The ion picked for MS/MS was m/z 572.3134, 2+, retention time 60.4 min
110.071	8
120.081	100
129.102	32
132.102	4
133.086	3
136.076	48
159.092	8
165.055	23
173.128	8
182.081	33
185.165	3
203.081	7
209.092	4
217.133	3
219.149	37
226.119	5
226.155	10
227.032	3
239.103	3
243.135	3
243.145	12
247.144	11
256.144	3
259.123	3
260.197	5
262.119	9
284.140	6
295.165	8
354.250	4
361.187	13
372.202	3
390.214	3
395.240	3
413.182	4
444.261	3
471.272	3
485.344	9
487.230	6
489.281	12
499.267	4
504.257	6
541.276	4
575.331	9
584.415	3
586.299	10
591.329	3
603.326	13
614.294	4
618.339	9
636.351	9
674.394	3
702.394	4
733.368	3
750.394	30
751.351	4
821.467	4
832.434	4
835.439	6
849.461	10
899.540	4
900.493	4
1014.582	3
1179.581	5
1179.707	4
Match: FVNKFNVLY (very high, 99%)
Mods: none | Chemical formula: C57H82N12O13 | Calculated monoisotopic mass: 1142.6124 Da | Error: -0.2 ppm | Intensity explained: 58% | Bonds covered: 7 of 8 | Neutral mass: 1142.612 Da
What each peak is:
110.071	8 (unassigned)
120.081	100 (immonium F)
129.102	32 (unassigned)
132.102	4 (unassigned)
133.086	3 (unassigned)
136.076	48 (immonium Y)
159.092	8 (unassigned)
165.055	23 (unassigned)
173.128	8 (unassigned)
182.081	33 (y1)
185.165	3 (unassigned)
203.081	7 (unassigned)
209.092	4 (unassigned)
217.133	3 (unassigned)
219.149	37 (a2)
226.119	5 (unassigned)
226.155	10 (unassigned)
227.032	3 (unassigned)
239.103	3 (unassigned)
243.135	3 (unassigned)
243.145	12 (internal NK)
247.144	11 (b2)
256.144	3 (unassigned)
259.123	3 (unassigned)
260.197	5 (unassigned)
262.119	9 (internal FN)
284.140	6 (unassigned)
295.165	8 (y2)
354.250	4 (unassigned)
361.187	13 (b3)
372.202	3 (unassigned)
390.214	3 (internal NKF)
395.240	3 (unassigned)
413.182	4 (unassigned)
444.261	3 (unassigned)
471.272	3 (b4-H2O)
485.344	9 (unassigned)
487.230	6 (unassigned)
489.281	12 (b4)
499.267	4 (unassigned)
504.257	6 (internal NKFN)
541.276	4 (unassigned)
575.331	9 (unassigned)
584.415	3 (unassigned)
586.299	10 (unassigned)
591.329	3 (unassigned)
603.326	13 (unassigned)
614.294	4 (unassigned)
618.339	9 (b5-H2O)
636.351	9 (b5)
674.394	3 (unassigned)
702.394	4 (unassigned)
733.368	3 (b6-NH3)
750.394	30 (b6)
751.351	4 (unassigned)
821.467	4 (a7)
832.434	4 (b7-NH3)
835.439	6 (unassigned)
849.461	10 (b7)
899.540	4 (unassigned)
900.493	4 (unassigned)
1014.582	3 (unassigned)
1179.581	5 (unassigned)
1179.707	4 (unassigned)

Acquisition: The origin of the sample is Homo sapiens. Sample conditions: material: lung tumor tissue; clinical group: non-small cell lung carcinoma; extract: MHC class I immunoprecipitation (W6/32), eluted peptides. The experiment did not involve protease digestion of the sample. Data were collected on orbitrap.